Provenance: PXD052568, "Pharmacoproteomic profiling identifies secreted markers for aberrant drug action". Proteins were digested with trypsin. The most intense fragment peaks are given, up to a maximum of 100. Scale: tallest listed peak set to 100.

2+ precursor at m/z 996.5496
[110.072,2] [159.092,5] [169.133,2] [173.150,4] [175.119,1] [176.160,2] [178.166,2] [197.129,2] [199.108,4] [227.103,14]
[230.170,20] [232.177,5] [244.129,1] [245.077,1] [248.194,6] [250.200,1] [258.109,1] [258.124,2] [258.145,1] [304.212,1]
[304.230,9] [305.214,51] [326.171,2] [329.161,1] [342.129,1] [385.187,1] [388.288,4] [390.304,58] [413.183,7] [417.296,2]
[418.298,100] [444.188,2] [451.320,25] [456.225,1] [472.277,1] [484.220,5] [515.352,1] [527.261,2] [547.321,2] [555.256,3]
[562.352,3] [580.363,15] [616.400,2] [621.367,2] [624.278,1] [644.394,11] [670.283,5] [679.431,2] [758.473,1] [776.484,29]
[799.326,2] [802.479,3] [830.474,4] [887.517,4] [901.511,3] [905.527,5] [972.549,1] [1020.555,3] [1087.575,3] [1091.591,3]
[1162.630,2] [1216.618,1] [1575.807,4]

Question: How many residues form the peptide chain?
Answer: 12 residues long.

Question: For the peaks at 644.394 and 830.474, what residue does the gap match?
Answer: The spacing comes out at 186.080. That corresponds to tryptophan (W), residue mass 186.079.

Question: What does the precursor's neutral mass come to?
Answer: Mass (neutral) 1991.085 Da, computed as (m/z − 1.00728) × 2.

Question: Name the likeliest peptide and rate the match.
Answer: [TMTpro]-LPEWAADEPVEK[TMTpro] - 99%

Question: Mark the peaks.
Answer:
159.092 → imm W
169.133 → internal-PV-CO
197.129 → internal-PV
199.108 → internal-PE-CO
227.103 → internal-PE
245.077 → internal-DE
258.109 → internal-AAD
258.124 → internal-WA
305.214 → cleaved tag
326.171 → internal-EPV
329.161 → internal-WAA
342.129 → internal-DEP
390.304 → a1
413.183 → internal-PEW
418.298 → b1
444.188 → internal-WAAD
451.320 → y1
484.220 → internal-PEWA
515.352 → b2
555.256 → internal-PEWAA
562.352 → y2-H2O
580.363 → y2
616.400 → a3
644.394 → b3
670.283 → internal-PEWAAD
679.431 → y3
758.473 → y4-H2O
776.484 → y4
802.479 → a4
830.474 → b4
887.517 → y5-H2O
901.511 → b5
905.527 → y5
972.549 → b6
1020.555 → y6
1087.575 → b7
1091.591 → y7
1162.630 → y8
1216.618 → b8

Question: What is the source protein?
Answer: Aldehyde dehydrogenase, dimeric NADP-preferring (ALDH3A1, P30838), residues 78 to 89.

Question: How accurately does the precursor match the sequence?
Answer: Referenced to the computed m/z of 996.5503, the error is -0.7 ppm.

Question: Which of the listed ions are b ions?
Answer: b1, b2, b3, b4, b5, b6, b7 and b8.